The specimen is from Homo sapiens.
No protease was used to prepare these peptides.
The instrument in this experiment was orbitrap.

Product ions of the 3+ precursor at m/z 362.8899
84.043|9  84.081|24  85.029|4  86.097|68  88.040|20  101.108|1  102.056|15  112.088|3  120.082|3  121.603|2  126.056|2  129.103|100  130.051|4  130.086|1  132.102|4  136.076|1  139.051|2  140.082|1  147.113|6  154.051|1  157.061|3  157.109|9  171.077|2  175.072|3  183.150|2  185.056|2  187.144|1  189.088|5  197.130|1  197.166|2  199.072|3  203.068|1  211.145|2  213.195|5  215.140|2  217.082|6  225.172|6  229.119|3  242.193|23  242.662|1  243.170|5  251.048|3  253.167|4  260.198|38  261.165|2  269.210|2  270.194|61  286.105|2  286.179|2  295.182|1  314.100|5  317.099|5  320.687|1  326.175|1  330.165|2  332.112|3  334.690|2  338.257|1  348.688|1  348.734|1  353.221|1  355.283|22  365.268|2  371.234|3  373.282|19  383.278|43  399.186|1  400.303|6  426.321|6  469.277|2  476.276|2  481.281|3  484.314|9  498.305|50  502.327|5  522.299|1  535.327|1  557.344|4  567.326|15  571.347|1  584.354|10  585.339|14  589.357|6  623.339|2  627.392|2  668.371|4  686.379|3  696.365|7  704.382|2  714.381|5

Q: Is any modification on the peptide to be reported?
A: No modifications to list.

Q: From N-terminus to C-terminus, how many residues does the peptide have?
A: The peptide is 9 residues long.

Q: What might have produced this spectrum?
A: RLLDSEIKI (99%)

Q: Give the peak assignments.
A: imm. L/I 86.097, b(2) 270.194, b(4) 498.305, b(3) 383.278, y(2) 260.198, imm. K-NH3 84.081, a(3) 355.283, imm. D 88.040, y(3) 373.282, imm. E 102.056, b(5)-H2O 567.326, b(5) 585.339, y(4)-H2O 484.314, b(6)-H2O 696.365, internal SE 217.082, y(5) 589.357, internal DSE-H2O 314.100, internal SE-CO 189.088, y(2)-NH3 243.170, y(4) 502.327, b(6) 714.381, y(1) 132.102, b(2)-NH3 253.167, a(5) 557.344, imm. R-NH3 112.088, internal DSE 332.112, internal LD 229.119, internal SE-H2O 199.072, y(6)-H2O 686.379, b(4)-NH3 481.281, internal DS-CO 175.072, b(8)-H2O++ 469.277, internal DS-H2O 185.056, y(5)-H2O++ 286.179, b(3)-H2O 365.268, internal SEI 330.165, y(6) 704.382, imm. K 101.108, y(5)-H2O 571.347, b(6)-H2O++ 348.688, y(5)++ 295.182, y(4)-H2O++ 242.662, y(3)++ 187.144, internal DS 203.068

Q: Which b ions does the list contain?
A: b2, b3, b4, b5 and b6.

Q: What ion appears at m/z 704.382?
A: m/z 704.382 represents y(6), namely the last 6 residues (DSEIKI), charge 1+.

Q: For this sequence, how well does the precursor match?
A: Calc. m/z 362.8888, error +3.1 ppm.